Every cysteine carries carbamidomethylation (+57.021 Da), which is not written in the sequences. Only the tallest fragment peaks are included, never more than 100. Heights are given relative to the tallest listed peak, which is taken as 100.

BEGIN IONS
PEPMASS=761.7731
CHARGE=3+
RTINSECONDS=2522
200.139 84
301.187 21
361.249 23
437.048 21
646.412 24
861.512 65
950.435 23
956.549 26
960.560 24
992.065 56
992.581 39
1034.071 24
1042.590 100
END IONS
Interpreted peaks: 361.249 [y3] | 646.412 [y6] | 861.512 [y8] | 956.549 [y19^2+] | 992.065 [y20^2+] | 1042.590 [y21^2+] | 200.139 [b2] | 301.187 [b3] | 1034.071 [y21-17^2+]
Sequence: AKTAGLRPLAEGGTVSQALTTLK
Reliability: fairly high, 90%
Competing matches: none in contention
Error: +0.7 ppm | Share of listed intensity explained: 80% | Bond coverage: 6 of 22 | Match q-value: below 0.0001 | Observed mass: 2282.297 Da | Order not shown by the fragments: A1-K2, G5-V15, S16-Q17, A18-T20, T21-K23

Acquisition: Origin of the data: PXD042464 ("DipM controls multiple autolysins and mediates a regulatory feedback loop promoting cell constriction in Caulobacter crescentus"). The sample analysed here came from Caulobacter vibrioides. Recorded for this sample: strain: NA1000 derivative; material: cells; extract: anti-FLAG co-immunoprecipitation after formaldehyde crosslinking. The digest was prepared with trypsin. Spectra were acquired by HCD fragmentation; the instrument was Q Exactive Plus.